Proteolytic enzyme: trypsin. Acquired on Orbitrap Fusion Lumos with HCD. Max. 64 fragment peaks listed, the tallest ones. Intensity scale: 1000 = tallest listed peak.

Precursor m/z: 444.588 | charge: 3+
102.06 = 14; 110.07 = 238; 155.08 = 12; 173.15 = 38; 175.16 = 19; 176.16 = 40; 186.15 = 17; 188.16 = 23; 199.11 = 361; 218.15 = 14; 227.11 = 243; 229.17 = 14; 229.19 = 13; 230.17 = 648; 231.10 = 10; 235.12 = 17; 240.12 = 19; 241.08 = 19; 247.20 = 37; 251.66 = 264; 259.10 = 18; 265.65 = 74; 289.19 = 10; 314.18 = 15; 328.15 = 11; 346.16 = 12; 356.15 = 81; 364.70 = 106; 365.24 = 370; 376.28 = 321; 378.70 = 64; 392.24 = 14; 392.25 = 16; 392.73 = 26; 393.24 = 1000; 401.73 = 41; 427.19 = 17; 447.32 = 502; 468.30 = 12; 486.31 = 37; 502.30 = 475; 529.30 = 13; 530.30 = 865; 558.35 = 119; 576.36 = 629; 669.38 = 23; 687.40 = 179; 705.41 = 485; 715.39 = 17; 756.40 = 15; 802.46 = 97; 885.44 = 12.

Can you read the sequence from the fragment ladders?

The precursor, m/z 444.588 with charge state 3+, has neutral mass 1330.742 Da.

y series | from C-terminus | start H2O + H+ (19.018):
y1 376.28: +357.26 = K(+229.16)
y2 447.32: +71.04 = A
y3 576.36: +129.04 = E
y4 705.41: +129.05 = E
y5 802.46: +97.05 = P
The gap from the last y ion to the whole peptide (MH+) is 529.29, which corresponds to a gap, perhaps H + Y, or N + W, after taking off the terminal +229.16

b-ion series, N-terminus onward, starting at 1.007 (a proton):
b1 393.24: +392.23 = Y with the terminal +229.16
b2 530.30: +137.06 = H
b4 756.40: +226.10 = a gap, perhaps E + P
b5 885.44: +129.04 = E
MH+ minus water minus the last b ion: 428.30 = a gap, perhaps A + K(+229.16)

It matches (tmt)-YHPEEAK(tmt), which is 1330.729 Da by calculation.

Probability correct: 99%
Assignments:
ion	m/z
immonium E	102.06
immonium H	110.07
internal-PE-CO	199.11
internal-PE	227.11
tag ion	230.17
internal-EE-CO	231.10
internal-HP	235.12
internal-EE-H2O	241.08
internal-EE	259.10
b2 2+	265.65
b3 2+	314.18
internal-PEE	356.15
a1	365.24
y1	376.28
b4 2+	378.70
y5-H2O 2+	392.73
b1	393.24
y5 2+	401.73
internal-PEEA	427.19
y2	447.32
a2	502.30
b2	530.30
y3-H2O	558.35
y3	576.36
y4-H2O	687.40
y4	705.41
b4	756.40
y5	802.46
b5	885.44